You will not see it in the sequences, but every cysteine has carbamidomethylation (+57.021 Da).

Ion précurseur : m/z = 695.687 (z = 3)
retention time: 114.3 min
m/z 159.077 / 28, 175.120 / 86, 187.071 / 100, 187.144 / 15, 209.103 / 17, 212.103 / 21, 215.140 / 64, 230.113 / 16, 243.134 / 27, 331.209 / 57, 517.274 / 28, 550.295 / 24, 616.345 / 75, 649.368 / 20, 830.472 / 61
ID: DASPEDALTQVQTLVADGVR (90%)
Calculated monoisotopic mass: 2084.0386 Da; Matched intensity: 86%; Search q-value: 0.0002
Fragment annotation: a2 at 159.08, y1 at 175.12, b2 at 187.07, int(LT-CO) at 187.14, int(TQ-H2O) at 212.10, int(LT) at 215.14, int(TQ) at 230.11, y3 at 331.21, y5 at 517.27, y6 at 616.35, y8 at 830.47

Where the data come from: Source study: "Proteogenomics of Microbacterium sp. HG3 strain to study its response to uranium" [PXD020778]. This sample is of Microbacterium sp. origin. Experimental condition: strain: HG3. Digested with trypsin. Run on Q Exactive HF.